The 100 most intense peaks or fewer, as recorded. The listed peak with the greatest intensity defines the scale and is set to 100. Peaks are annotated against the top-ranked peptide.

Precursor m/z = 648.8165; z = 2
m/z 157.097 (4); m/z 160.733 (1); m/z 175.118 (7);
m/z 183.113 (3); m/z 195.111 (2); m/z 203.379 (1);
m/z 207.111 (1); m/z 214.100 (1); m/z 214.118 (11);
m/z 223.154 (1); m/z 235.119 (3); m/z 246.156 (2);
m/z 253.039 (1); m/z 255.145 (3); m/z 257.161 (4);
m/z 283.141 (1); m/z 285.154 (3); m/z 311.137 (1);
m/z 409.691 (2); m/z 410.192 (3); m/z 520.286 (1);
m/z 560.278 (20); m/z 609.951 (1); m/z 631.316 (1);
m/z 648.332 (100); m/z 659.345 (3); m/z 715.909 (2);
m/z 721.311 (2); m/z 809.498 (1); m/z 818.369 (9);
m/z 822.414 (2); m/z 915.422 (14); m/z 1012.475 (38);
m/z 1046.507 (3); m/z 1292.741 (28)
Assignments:
b2 157.10
internal PP 195.11
b3 214.12
a4 257.16
b4 285.15
y8^2 409.69
y7 721.31
y8 818.37
y9 915.42
y10 1012.48
Candidate sequences:
* GVGAPPPPGMN(deam)SSK (70%)
Neutral mass: 1295.618 Da

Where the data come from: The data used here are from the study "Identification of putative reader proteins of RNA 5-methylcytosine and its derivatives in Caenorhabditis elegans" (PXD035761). organism=Caenorhabditis elegans. Conditions of this sample: material: whole worm lysate, RNA bait pulldown; time: gravid adult; medium: NGM plates with E. coli HB101. Enzyme used for proteolysis: trypsin. What were the spectra measured on? Q Exactive. Processing: isotope clusters collapsed and converted to charge 1; other peaks left as measured.